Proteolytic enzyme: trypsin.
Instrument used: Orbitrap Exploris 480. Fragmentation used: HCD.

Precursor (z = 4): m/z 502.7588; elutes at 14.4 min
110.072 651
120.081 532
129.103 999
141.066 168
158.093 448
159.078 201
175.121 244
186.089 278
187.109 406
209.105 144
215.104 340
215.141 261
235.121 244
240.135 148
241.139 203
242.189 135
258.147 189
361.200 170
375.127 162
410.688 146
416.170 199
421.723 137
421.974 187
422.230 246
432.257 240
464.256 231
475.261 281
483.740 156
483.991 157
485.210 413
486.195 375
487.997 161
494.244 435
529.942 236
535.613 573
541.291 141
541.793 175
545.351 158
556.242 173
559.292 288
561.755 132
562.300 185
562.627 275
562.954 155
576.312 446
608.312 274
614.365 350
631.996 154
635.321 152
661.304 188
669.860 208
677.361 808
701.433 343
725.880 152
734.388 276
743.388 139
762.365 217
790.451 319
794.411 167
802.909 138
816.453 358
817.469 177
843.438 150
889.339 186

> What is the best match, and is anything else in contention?
NAFAHESGIHQDGVLKER
Estimated confidence: almost certain, 99%

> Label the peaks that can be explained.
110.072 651 imm. H
120.081 532 imm. F
129.103 999 none
141.066 168 none
158.093 448 a2
159.078 201 none
175.121 244 y1
186.089 278 b2
187.109 406 none
209.105 144 none
215.104 340 none
215.141 261 none
235.121 244 none
240.135 148 internal SGI-H2O
241.139 203 none
242.189 135 none
258.147 189 internal SGI
361.200 170 y9+++
375.127 162 none
410.688 146 none
416.170 199 none
421.723 137 none
421.974 187 none
422.230 246 none
432.257 240 y3
464.256 231 y8-NH3++
475.261 281 none
483.740 156 none
483.991 157 none
485.210 413 none
486.195 375 none
487.997 161 none
494.244 435 none
529.942 236 none
535.613 573 y14+++
541.291 141 y9++
541.793 175 y9++ isotope
545.351 158 y4
556.242 173 none
559.292 288 y15+++
561.755 132 none
562.300 185 none
562.627 275 none
562.954 155 none
576.312 446 none
608.312 274 y16+++
614.365 350 none
631.996 154 y17+++
635.321 152 none
661.304 188 none
669.860 208 y12++
677.361 808 none
701.433 343 y6
725.880 152 y13-NH3++
734.388 276 y13++
743.388 139 none
762.365 217 none
790.451 319 none
794.411 167 y14-NH3++
802.909 138 y14++
816.453 358 y7
817.469 177 none
843.438 150 none
889.339 186 none